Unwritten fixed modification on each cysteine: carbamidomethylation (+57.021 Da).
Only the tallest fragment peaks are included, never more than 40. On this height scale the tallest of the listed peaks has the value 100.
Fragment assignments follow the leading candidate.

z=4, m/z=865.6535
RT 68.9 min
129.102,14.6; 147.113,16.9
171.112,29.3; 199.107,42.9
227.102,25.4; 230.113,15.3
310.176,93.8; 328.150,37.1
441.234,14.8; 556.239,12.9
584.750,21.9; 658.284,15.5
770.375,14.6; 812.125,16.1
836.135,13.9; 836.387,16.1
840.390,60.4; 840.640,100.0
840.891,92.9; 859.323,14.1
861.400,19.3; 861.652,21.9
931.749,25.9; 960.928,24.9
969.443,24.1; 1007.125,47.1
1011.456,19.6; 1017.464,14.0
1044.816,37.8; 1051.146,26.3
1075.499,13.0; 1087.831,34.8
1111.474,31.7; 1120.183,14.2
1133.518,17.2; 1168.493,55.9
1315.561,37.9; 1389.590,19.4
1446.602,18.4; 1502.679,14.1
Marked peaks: y_1-H2O (129.102); y_1 (147.113); a_2 (171.112); b_2 (199.107); PE internal (227.102); y_2 (310.176); b_3 (328.150); b_4 (441.234); y_9++ (556.239); y_10++ (584.750); y_11++ (658.284); b_13++ (770.375); y_28++++ (840.390); y_28++++ iso1 (840.640); y_28++++ iso2 (840.891); p-NH3++++ (861.400); p-NH3++++ iso1 (861.652); y_16++ (960.928); y_25+++ (1007.125); y_17++ (1011.456); y_26+++ (1044.816); y_18++ (1075.499); y_27+++ (1087.831); y_9 (1111.474); y_28+++ (1120.183); y_10 (1168.493); y_11 (1315.561); y_12 (1446.602)
Candidate peptides:
1) TPELNLDQFHDKTPYTIMFGPDKCGEDYK | firm
Elemental formula: C154H227N37O50S2 | Explained intensity: 82% | Source protein: Calnexin (CANX, P27824) | Protein positions: 171-199 | Observed mass: 3458.585 Da | Order not shown by the fragments: N5-D11, P14-I17, P21-D27

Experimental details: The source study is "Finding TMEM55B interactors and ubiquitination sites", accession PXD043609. This sample is of Homo sapiens origin. The study asks how the lysosomal protein TMEM55B coordinates cellular responses to oxidative stress. GFP-tagged TMEM55B (wild type or the PPXY-motif mutant P66A) was immunoprecipitated from U2OS cells treated with or without sodium arsenite, and the interactors and ubiquitination sites of TMEM55B were identified by mass spectrometry. Sample conditions: strain: U2OS; material: cells; genotype: overexpression of TMEM55B-GFP; extract: GFP immunoprecipitation, gel bands. The protease used was trypsin. MS/MS on Orbitrap Fusion Lumos, fragmentation by HCD.